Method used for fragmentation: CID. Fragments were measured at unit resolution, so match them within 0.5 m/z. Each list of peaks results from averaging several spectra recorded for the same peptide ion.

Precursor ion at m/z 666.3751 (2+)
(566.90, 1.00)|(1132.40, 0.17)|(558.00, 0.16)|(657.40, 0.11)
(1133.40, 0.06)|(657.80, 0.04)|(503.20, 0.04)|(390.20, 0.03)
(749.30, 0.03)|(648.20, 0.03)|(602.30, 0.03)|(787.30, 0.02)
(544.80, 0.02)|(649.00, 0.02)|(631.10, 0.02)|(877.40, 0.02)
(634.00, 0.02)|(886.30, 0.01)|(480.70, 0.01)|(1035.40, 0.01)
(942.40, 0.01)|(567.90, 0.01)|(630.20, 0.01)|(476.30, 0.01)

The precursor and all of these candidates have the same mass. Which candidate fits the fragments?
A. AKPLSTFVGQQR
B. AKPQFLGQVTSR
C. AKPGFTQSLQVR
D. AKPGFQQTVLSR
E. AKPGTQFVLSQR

E (AKPGTQFVLSQR).

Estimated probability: 99%
Fragment matches: 390.20 -> y3 | 503.20 -> y4 | 558.00 -> y10-18^2+ | 566.90 -> y10^2+ | 602.30 -> y5 | 657.40 -> prec-18^2+ | 749.30 -> y6 | 942.40 -> b9 | 1132.40 -> y10 | 1133.40 -> y10 M+1